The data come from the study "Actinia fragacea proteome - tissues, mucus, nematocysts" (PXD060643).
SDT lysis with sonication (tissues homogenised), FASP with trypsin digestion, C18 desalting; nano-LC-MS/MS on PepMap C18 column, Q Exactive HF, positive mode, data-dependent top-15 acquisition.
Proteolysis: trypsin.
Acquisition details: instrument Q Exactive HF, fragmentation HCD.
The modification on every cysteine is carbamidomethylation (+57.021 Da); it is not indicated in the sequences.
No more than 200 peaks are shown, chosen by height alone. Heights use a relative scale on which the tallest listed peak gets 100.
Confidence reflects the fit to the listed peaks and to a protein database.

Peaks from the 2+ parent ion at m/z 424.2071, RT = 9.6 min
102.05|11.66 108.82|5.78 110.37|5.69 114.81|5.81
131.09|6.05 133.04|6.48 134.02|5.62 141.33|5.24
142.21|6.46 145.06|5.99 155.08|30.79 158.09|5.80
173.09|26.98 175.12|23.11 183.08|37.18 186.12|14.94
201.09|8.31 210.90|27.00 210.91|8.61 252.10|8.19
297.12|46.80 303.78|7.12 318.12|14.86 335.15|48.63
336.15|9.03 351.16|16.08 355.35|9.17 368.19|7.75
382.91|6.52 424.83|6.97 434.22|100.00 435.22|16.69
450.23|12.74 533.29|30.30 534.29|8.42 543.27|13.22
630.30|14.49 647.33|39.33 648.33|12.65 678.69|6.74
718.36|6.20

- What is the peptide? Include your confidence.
  EANVVCR
Assignment confidence: 99%

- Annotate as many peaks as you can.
  175.12 y1 | 335.15 y2 | 434.22 y3 | 533.29 y4 | 647.33 y5 | 718.36 y6 | 201.09 b2 | 158.09 y1-NH3 | 318.12 y2-NH3 | 630.30 y5-NH3 | 183.08 b2-H2O | 297.12 b3-H2O | 102.05 a1 | 173.09 a2 | 133.04 imm. C(cam) | 336.15 y2 13C | 435.22 y3 13C | 534.29 y4 13C | 648.33 y5 13C

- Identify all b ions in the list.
  b2.